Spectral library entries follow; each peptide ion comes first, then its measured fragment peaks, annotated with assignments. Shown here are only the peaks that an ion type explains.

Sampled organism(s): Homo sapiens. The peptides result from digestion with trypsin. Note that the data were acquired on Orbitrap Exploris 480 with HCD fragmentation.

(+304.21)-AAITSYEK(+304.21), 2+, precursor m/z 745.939
136.076 | 15 Imm-Y
305.214 | 56 tag ion
348.256 | 20 a1
376.251 | 93 b1
419.293 | 10 a2
447.288 | 90 b2
451.319 | 79 y1
532.378 | 28 a3
560.371 | 92 b3
580.360 | 46 y2
643.408 | 11 b4-H2O
661.419 | 50 b4
730.439 | 10 b5-H2O
743.422 | 37 y3
748.451 | 31 b5
830.455 | 44 y4
883.521 | 18 a6
893.504 | 28 b6-H2O
911.513 | 25 b6
931.504 | 100 y5
1040.555 | 50 b7
1044.589 | 42 y6
1115.625 | 30 y7
Reliability: 99%

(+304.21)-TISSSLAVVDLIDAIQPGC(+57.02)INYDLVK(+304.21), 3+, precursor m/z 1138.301
229.118 | 9 int DL
300.155 | 9 int IDA
305.214 | 8 tag ion
314.170 | 18 int VVD
315.111 | 17 int PGC(+57.02)
342.201 | 9 int DLI
385.207 | 10 int AVVD
406.261 | 7 b1
428.195 | 6 int PGC(+57.02)I
451.319 | 68 y1
519.344 | 15 b2
550.387 | 31 y2
606.377 | 9 b3
663.471 | 31 y3
693.410 | 9 b4
705.300 | 10 int PGC(+57.02)INY
741.899 | 26 y10 2+
752.449 | 6 a5
762.430 | 21 b5-H2O
778.497 | 32 y4
780.441 | 29 b5
796.921 | 10 y11-H2O 2+
875.511 | 11 b6-H2O
893.524 | 41 b6
941.560 | 18 y5
964.561 | 100 b7
1055.604 | 30 y6
1063.629 | 57 b8
1162.698 | 28 b9
1168.686 | 8 y7
1277.725 | 42 b10
1328.711 | 6 y8
1385.740 | 9 y9
1390.811 | 13 b11
1482.792 | 85 y10
1593.828 | 15 y11-NH3
1610.848 | 7 y11
1618.922 | 8 b13
Reliability: 99%